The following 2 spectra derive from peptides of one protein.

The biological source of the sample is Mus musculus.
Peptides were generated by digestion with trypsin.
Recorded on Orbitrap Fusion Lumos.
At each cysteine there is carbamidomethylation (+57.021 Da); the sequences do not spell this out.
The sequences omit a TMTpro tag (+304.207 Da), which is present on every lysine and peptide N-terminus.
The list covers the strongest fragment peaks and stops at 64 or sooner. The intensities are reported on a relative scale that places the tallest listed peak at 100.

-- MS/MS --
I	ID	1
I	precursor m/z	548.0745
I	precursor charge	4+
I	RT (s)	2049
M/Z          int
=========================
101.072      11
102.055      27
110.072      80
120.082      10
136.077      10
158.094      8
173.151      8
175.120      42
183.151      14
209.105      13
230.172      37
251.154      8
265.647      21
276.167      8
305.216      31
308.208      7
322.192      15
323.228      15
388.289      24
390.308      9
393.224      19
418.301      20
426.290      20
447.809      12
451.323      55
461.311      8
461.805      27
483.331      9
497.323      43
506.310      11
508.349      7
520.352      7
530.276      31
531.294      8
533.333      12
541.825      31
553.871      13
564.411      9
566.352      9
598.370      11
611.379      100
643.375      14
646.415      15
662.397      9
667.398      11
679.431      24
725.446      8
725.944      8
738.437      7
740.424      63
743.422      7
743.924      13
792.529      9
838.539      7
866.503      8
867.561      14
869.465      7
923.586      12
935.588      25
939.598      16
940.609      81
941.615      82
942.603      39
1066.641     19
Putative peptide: KNAALDVEPIHAFR
How sure: 0.99
Assignments: imm. E = 102.055; imm. H = 110.072; imm. F = 120.082; y1-17 = 158.094; y1 = 175.120; y4^2+ = 265.647; intact tag = 305.216; y2 = 322.192; y3 = 393.224; b2^2+ = 426.290; b3^2+ = 461.805; b4^2+ = 497.323; y4 = 530.276; b5^2+ = 553.871; b6^2+ = 611.379; y5 = 643.375; b8^2+ = 725.446; b8^2+ 13C = 725.944; y6 = 740.424; y7 = 869.465

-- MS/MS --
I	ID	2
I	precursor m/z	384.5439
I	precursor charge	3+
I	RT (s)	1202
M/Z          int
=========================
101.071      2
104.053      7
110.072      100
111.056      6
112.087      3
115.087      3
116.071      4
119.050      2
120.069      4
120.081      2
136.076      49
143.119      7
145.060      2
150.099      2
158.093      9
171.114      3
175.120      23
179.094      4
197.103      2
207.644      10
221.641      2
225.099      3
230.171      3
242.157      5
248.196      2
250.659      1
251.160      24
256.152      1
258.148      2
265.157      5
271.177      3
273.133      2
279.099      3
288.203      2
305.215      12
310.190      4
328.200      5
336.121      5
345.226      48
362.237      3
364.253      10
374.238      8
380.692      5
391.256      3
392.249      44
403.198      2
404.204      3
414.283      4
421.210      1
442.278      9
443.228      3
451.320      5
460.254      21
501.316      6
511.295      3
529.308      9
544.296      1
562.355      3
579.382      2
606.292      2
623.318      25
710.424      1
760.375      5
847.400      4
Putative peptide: SHYDGIR
How sure: 0.99
Assignments: imm. H = 110.072; imm. R-17 = 112.087; imm. Y = 136.076; int(GI-28) = 143.119; y1-17 = 158.093; int(GI) = 171.114; y1 = 175.120; b2-18^2+ = 256.152; b2^2+ = 265.157; y2-17 = 271.177; int(YD) = 279.099; y2 = 288.203; intact tag = 305.215; y3-17 = 328.200; int(YDG) = 336.121; y3 = 345.226; a1 = 364.253; y6^2+ = 380.692; b1 = 392.249; b4^2+ = 404.204; y4-17 = 443.228; y4 = 460.254; a2 = 501.316; b2-18 = 511.295; b2 = 529.308; y5-17 = 606.292; y5 = 623.318; y6 = 760.375

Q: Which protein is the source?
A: Striatin-4 (Strn4, P58404).

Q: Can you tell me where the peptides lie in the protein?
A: SHYDGIR (443-449), KNAALDVEPIHAFR (482-495).

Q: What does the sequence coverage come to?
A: 21 of 760 residues; coverage 3%.